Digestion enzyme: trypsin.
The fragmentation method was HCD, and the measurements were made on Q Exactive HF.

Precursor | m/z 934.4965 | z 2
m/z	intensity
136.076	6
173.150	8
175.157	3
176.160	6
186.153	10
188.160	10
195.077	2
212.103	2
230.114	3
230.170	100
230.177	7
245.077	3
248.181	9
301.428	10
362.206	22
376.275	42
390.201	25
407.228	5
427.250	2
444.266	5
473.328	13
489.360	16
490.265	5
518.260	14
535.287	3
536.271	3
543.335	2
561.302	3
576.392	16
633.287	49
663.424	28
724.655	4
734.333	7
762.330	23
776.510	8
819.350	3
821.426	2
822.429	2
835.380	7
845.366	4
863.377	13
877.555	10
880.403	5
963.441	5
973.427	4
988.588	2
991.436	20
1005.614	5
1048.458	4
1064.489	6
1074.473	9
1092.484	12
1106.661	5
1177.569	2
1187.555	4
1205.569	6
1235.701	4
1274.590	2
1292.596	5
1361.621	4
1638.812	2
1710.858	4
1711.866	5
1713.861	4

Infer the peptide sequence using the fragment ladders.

The 2+ precursor ion, m/z 934.4965, has neutral mass 1866.978 Da.

y series read C-terminus first; origin at water plus a proton (19.018):
y1 376.275: +357.257 = K(+229.16)
y2 489.360: +113.085 = L/I
y3 576.392: +87.032 = S
y4 663.424: +87.032 = S
y5 776.510: +113.086 = L/I
y6 877.555: +101.045 = T
y7 1005.614: +128.059 = Q
y8 1106.661: +101.047 = T
y9 1235.701: +129.040 = E
Remainder from the last y ion to MH+: 632.28 = a stretch of undetermined residues

b ladder, starting at 1.007 for a proton, read from the N-terminus:
b1 390.201: +389.194 = C(+57.02) with the terminal +229.16
b2 518.260: +128.059 = Q
b3 633.287: +115.027 = D
b4 762.330: +129.043 = E
b5 863.377: +101.047 = T
b6 991.436: +128.059 = Q
b7 1092.484: +101.048 = T
b8 1205.569: +113.085 = L/I
b9 1292.596: +87.027 = S
From the final b ion to the full peptide (MH+, water subtracted): 557.38 = a stretch of undetermined residues

The peptide matched here is [TMT6plex]-C[Carbamidomethyl]QDETQTISSLK[TMT6plex]; its mass is calculated as 1866.976 Da. These steps cannot tell L from I.

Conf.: 99%
What each peak is: 212.103 -> int. TQ-H2O, 230.114 -> int. TQ, 230.170 -> cleaved tag, 245.077 -> int. DE, 362.206 -> a1, 376.275 -> y1, 390.201 -> b1, 489.360 -> y2, 490.265 -> a2, 518.260 -> b2, 576.392 -> y3, 633.287 -> b3, 663.424 -> y4, 734.333 -> a4, 762.330 -> b4, 776.510 -> y5, 835.380 -> a5, 845.366 -> b5-H2O, 863.377 -> b5, 877.555 -> y6, 963.441 -> a6, 973.427 -> b6-H2O, 988.588 -> y7-NH3, 991.436 -> b6, 1005.614 -> y7, 1064.489 -> a7, 1074.473 -> b7-H2O, 1092.484 -> b7, 1106.661 -> y8, 1177.569 -> a8, 1187.555 -> b8-H2O, 1205.569 -> b8, 1235.701 -> y9, 1274.590 -> b9-H2O, 1292.596 -> b9, 1361.621 -> b10-H2O